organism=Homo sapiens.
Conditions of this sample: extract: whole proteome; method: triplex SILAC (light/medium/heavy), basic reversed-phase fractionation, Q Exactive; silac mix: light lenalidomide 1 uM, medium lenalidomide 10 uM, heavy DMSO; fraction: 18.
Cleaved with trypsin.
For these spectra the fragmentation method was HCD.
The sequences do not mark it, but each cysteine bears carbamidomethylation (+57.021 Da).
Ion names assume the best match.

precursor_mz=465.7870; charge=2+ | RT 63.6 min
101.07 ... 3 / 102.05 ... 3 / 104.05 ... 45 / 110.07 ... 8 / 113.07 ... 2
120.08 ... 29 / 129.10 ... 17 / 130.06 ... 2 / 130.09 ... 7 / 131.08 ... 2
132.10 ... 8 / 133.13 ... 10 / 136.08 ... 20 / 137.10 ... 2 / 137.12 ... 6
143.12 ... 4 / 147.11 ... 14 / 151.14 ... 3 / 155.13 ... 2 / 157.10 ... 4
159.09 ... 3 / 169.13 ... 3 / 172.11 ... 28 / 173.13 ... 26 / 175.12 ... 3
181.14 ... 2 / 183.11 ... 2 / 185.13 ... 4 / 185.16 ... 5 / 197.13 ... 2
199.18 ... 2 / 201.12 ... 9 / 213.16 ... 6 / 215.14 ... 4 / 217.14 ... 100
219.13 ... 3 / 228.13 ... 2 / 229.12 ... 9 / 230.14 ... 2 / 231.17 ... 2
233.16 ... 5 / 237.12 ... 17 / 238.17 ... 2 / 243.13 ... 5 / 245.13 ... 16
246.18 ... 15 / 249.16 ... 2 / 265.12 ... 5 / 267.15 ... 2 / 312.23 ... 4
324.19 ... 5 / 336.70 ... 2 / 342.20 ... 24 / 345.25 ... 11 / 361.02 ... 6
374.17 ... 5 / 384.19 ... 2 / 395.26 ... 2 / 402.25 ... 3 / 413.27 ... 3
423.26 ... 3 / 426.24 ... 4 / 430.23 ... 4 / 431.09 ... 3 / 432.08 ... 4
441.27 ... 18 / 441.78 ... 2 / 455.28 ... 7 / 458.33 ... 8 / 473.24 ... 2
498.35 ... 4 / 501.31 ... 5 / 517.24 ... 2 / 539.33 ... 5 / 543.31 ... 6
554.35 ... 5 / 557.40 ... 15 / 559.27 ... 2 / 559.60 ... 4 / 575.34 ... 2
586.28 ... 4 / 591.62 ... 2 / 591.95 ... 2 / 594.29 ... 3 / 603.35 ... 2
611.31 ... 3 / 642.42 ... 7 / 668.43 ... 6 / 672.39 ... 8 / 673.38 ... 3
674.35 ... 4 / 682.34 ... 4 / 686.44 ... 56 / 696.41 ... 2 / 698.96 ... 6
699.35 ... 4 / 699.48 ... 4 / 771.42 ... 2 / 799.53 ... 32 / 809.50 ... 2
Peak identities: y1 +K 147.11, y2 +V 246.18, y3 +V 345.25, y4 +L 458.33, y5 +V 557.40, y6 +E 686.44, y7 +L 799.53, b2 +ML 245.13, b3 +E 374.17, b4 +V 473.24, y1-H2O 129.10, y1-NH3 130.09, y6-H2O 668.43, a2 217.14, int(VL-CO) 185.16, int(EV-CO) 201.12, int(VL) 213.16, int(LE-CO) 215.14, int(EV) 229.12, int(LE) 243.13, int(VLV) 312.23, int(LEV-H2O) 324.19, int(LEV) 342.20, int(EVLV) 441.27, int(LEVL) 455.28, immonium E 102.05, immonium M 104.05
Putative peptide: MLEVLVVK
Conf.: secure, 99%
Other contenders: none close
Calculated mass: 929.5620 Da; Precursor error: -2.7 ppm; Backbone bonds with an ion: 7 of 7; Source protein: Transient receptor potential cation channel subfamily M member 2 (TRPM2, O94759); Species: Homo sapiens